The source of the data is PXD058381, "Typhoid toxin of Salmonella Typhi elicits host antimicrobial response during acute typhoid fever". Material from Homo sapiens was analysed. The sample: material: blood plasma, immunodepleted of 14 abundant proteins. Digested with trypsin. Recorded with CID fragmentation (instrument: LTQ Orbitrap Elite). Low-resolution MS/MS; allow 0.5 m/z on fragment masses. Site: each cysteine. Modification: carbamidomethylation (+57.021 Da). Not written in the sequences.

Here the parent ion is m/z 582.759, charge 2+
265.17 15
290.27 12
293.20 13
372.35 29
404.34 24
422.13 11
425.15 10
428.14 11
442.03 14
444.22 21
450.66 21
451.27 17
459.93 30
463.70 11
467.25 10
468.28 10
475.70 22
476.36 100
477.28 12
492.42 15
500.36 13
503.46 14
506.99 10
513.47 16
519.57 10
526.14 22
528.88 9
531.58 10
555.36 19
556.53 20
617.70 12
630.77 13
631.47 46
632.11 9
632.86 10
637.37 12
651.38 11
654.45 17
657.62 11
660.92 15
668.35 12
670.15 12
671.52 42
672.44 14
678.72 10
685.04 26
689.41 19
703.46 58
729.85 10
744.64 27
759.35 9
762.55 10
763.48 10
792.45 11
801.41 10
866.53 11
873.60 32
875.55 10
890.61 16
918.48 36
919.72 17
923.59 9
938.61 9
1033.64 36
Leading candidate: MDSQQVWDR (good, 95%)
Formula: C48H73N15O17S
Bonds covered: 5 of 8
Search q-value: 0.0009
Protein match: A disintegrin and metalloproteinase with thrombospondin motifs 13 (ADAMTS13, Q76LX8)
Measured neutral mass: 1163.503 Da
What each peak is:
265.17 15 unassigned
290.27 12 y2
293.20 13 unassigned
372.35 29 unassigned
404.34 24 unassigned
422.13 11 unassigned
425.15 10 unassigned
428.14 11 unassigned
442.03 14 unassigned
444.22 21 b4-H2O
450.66 21 unassigned
451.27 17 unassigned
459.93 30 y7++
463.70 11 unassigned
467.25 10 unassigned
468.28 10 unassigned
475.70 22 unassigned
476.36 100 y3
477.28 12 y3 isotope
492.42 15 unassigned
500.36 13 unassigned
503.46 14 unassigned
506.99 10 unassigned
513.47 16 unassigned
519.57 10 unassigned
526.14 22 unassigned
528.88 9 unassigned
531.58 10 unassigned
555.36 19 unassigned
556.53 20 unassigned
617.70 12 unassigned
630.77 13 unassigned
631.47 46 unassigned
632.11 9 unassigned
632.86 10 unassigned
637.37 12 unassigned
651.38 11 unassigned
654.45 17 unassigned
657.62 11 unassigned
660.92 15 unassigned
668.35 12 unassigned
670.15 12 unassigned
671.52 42 unassigned
672.44 14 unassigned
678.72 10 unassigned
685.04 26 unassigned
689.41 19 b6
703.46 58 y5
729.85 10 unassigned
744.64 27 unassigned
759.35 9 unassigned
762.55 10 unassigned
763.48 10 unassigned
792.45 11 unassigned
801.41 10 unassigned
866.53 11 unassigned
873.60 32 unassigned
875.55 10 b7
890.61 16 unassigned
918.48 36 y7
919.72 17 unassigned
923.59 9 unassigned
938.61 9 unassigned
1033.64 36 y8